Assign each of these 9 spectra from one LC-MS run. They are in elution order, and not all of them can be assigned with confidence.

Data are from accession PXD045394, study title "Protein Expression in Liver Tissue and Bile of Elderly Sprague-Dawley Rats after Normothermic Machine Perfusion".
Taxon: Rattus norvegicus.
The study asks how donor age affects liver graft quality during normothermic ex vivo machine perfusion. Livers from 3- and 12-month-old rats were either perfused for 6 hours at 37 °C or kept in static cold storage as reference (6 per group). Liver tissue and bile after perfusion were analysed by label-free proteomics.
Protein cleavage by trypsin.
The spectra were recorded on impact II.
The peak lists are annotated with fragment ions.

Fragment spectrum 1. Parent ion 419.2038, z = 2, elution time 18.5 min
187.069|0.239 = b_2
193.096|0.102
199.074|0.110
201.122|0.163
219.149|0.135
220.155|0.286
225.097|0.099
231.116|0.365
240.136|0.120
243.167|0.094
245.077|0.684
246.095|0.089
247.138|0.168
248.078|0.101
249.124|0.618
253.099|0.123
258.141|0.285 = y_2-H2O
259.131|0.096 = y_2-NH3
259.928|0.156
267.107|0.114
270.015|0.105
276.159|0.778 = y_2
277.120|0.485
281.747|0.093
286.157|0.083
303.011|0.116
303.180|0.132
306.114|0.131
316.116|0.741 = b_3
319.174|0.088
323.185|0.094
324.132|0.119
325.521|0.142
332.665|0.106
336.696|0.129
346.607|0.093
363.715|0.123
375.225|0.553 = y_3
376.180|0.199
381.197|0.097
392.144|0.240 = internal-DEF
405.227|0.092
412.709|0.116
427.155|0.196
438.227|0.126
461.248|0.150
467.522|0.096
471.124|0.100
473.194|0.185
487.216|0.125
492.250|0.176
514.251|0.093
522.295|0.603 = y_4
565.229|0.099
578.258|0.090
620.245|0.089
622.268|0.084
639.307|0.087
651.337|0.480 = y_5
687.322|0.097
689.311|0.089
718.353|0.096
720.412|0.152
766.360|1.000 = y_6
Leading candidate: ADEFVEK, probability 0.98
Elemental formula: C37H56N8O14; Protein: Hydroxyacyl-coenzyme A dehydrogenase, mitochondrial (Hadh, Q9WVK7); Peptide ends: one end was not made by the enzyme

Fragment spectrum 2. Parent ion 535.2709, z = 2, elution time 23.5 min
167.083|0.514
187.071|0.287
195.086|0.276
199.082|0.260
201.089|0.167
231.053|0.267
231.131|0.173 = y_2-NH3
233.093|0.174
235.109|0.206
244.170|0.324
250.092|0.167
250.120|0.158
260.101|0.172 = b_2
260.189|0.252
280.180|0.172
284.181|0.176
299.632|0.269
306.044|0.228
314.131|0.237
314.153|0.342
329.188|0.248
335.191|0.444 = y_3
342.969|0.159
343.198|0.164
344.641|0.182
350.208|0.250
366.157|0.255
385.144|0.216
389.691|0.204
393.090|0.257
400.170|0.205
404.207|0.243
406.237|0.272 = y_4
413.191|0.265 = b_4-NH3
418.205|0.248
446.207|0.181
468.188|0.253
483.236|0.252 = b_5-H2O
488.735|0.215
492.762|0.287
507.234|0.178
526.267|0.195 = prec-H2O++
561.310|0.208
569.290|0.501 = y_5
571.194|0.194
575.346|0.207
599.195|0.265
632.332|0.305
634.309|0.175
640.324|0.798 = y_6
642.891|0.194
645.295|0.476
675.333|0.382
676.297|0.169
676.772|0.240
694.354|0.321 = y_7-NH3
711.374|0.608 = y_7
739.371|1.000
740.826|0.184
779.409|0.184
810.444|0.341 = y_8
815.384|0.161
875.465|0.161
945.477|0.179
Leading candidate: QMVAAYASTK, probability 0.99
Elemental formula: C46H76N12O15S; Protein: Estradiol 17-beta-dehydrogenase 2 (Hsd17b2, Q62730); Peptide ends: one end was not made by the enzyme

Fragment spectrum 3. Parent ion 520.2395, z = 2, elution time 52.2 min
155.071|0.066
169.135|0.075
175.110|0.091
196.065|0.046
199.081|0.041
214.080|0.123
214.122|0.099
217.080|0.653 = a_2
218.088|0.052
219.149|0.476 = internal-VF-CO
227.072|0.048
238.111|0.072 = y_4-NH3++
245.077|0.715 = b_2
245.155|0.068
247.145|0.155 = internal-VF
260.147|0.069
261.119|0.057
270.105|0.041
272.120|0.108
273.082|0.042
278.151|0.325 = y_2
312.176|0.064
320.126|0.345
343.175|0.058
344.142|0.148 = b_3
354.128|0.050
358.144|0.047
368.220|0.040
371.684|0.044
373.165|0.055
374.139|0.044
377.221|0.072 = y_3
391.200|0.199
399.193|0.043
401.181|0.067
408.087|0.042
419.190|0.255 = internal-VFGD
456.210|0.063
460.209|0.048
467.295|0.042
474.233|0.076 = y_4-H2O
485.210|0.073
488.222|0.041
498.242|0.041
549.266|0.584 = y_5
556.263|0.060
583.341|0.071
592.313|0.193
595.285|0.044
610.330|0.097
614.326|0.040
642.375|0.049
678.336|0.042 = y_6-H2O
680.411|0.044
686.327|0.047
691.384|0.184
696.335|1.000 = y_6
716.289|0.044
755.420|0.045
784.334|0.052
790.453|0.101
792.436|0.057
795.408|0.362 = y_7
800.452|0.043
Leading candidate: DEVFGDVMK, probability 0.98
Elemental formula: C45H70N10O16S; Protein: UMP-CMP kinase (Cmpk1, Q4KM73); Peptide ends: one end was not made by the enzyme

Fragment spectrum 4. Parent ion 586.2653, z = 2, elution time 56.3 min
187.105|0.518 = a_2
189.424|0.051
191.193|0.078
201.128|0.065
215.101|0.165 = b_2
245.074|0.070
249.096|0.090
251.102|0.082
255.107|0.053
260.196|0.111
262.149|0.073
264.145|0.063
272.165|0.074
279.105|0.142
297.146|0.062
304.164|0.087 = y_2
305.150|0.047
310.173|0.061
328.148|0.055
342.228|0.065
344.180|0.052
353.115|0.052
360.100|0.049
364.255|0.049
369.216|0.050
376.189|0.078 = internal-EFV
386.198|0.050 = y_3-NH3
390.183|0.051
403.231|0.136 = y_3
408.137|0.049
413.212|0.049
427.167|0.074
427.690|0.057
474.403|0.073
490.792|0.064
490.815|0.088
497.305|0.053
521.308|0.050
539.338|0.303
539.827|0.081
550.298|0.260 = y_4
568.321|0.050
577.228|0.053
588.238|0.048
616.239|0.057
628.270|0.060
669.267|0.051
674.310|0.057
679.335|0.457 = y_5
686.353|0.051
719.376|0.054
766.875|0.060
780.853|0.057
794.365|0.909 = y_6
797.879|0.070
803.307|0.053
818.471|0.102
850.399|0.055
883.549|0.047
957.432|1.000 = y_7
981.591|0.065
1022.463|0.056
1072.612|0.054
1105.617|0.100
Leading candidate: DVYDEFVER, probability 0.99
Elemental formula: C52H74N12O19; Protein: Aldehyde dehydrogenase, mitochondrial (Aldh2, P11884); Peptide ends: one end was not made by the enzyme

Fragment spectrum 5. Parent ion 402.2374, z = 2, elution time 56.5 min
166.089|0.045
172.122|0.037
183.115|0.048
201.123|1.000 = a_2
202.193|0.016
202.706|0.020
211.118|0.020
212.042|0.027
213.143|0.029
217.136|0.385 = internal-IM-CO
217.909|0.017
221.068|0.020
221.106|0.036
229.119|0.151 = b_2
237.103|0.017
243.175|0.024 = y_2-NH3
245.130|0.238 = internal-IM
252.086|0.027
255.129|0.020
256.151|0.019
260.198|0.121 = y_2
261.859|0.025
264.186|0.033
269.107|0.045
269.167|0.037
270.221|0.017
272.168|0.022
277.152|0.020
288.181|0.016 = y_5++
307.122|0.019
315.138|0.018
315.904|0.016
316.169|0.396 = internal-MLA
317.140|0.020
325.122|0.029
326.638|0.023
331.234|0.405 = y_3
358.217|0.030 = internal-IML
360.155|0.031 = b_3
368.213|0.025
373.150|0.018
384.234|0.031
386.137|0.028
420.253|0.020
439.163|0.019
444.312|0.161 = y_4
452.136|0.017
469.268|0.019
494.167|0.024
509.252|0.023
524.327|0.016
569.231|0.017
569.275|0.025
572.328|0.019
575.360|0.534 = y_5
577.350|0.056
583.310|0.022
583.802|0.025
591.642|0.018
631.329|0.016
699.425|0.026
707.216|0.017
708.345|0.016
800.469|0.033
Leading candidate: DIMLALK, probability 0.75

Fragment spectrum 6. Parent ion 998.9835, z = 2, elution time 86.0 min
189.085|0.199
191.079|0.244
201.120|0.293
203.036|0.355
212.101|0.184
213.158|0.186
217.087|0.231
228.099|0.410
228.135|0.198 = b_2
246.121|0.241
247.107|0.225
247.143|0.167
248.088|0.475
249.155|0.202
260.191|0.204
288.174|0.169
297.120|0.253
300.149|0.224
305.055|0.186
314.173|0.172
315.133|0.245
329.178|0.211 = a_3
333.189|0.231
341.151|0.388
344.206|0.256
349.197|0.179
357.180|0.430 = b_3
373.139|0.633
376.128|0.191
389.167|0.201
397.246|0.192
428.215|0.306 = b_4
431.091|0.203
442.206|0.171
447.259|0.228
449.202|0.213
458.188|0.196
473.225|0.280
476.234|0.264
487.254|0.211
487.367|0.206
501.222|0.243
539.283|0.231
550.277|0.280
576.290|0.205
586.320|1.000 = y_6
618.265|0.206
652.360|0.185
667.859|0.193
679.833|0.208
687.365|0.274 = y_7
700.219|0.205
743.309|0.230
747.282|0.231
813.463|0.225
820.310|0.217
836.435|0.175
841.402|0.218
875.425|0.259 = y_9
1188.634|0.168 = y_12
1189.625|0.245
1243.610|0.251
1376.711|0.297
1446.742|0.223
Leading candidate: INEASYMSILGMTPGLGDK, probability 0.75

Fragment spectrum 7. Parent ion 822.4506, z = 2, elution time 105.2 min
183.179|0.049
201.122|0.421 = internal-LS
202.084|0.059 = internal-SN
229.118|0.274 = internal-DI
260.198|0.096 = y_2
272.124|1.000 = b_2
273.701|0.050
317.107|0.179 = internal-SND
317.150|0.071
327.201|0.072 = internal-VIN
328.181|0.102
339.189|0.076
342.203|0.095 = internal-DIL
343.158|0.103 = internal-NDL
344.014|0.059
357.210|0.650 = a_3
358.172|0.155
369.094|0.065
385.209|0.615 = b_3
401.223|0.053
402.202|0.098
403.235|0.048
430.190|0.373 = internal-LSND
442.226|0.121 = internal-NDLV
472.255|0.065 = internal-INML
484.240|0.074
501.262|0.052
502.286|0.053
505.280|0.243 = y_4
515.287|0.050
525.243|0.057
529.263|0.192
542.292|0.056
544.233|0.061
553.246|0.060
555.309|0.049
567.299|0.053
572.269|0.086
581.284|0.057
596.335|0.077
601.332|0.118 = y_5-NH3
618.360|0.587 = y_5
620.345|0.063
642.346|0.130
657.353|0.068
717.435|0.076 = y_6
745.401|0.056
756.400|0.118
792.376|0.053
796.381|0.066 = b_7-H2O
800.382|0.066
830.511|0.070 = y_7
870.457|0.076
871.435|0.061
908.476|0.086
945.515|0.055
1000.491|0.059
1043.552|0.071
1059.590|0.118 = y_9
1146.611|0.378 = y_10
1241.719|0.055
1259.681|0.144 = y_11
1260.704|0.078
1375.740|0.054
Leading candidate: (+43.01)-LDILSNDLVINMLK, probability 0.85
Elemental formula: C72H126N18O23S; Protein: Fructose-1,6-bisphosphatase 1 (Fbp1, P19112)

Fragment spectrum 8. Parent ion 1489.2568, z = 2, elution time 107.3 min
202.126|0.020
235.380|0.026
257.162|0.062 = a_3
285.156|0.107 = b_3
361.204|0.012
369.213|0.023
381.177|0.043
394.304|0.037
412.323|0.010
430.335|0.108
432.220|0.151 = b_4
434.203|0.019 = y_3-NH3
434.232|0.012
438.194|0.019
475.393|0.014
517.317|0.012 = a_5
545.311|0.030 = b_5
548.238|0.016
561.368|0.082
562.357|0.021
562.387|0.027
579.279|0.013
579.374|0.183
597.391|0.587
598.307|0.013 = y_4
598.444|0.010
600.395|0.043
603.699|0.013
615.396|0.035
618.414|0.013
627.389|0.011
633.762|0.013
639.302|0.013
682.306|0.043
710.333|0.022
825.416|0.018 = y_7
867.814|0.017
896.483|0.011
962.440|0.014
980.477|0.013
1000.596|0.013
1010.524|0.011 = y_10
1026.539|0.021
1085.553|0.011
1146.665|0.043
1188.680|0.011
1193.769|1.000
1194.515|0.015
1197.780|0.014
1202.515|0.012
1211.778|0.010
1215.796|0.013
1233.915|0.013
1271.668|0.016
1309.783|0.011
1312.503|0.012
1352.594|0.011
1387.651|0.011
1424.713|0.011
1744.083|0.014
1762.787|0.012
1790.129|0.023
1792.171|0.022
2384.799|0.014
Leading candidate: (+43.01)-GALFLPPGEGPFPGVIDLFGGAGGLFEFR, probability 0.40

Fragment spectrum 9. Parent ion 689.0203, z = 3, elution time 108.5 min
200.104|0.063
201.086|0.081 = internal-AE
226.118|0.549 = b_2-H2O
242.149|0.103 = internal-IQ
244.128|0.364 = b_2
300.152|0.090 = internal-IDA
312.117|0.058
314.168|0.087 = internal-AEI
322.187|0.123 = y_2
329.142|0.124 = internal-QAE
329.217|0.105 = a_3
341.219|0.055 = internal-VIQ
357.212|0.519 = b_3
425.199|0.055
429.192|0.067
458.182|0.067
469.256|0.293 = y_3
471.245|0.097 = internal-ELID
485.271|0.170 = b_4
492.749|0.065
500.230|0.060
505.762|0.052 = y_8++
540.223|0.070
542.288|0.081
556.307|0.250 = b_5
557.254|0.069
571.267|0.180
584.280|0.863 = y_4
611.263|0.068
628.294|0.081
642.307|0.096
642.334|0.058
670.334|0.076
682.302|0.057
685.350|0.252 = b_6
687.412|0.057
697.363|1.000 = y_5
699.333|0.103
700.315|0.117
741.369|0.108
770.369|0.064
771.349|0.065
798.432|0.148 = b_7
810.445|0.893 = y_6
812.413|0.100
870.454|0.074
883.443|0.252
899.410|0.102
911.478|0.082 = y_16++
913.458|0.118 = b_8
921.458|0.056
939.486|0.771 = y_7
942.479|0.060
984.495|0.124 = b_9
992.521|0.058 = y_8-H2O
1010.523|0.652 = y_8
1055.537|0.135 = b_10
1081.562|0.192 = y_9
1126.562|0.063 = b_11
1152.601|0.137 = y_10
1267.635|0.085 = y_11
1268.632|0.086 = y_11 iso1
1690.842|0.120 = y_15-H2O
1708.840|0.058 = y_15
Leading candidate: (+43.01)-TVIQAEIDAAAELIDFFR, probability 0.85
Elemental formula: C93H145N23O30